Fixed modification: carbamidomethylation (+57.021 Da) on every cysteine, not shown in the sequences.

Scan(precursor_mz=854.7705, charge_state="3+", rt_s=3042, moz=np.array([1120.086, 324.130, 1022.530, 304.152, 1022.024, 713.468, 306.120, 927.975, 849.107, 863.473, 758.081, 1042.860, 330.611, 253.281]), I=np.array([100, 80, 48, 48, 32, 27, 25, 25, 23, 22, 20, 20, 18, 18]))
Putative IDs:
  EGHPVTSEPSRPEPAVFK(+42.01)ATLDR: 60%
  something else: 40%
Labelled peaks: 1120.086 y20++, 324.130 b3, 1022.530 y18++ M+1, 1022.024 y18++, 306.120 b3-H2O, 927.975 y16++, 849.107 prec-NH3+++, 863.473 y15++

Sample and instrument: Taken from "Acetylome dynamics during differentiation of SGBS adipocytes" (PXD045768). The sample is from Homo sapiens. Recorded for this sample: strain: SGBS; material: differentiating adipocytes (cells); treatment: adipogenic differentiation; extract: acetyl-lysine immunoaffinity enriched peptides. Proteins were cut into peptides with trypsin. The mass spectrometer used for acquisition was Q Exactive HF.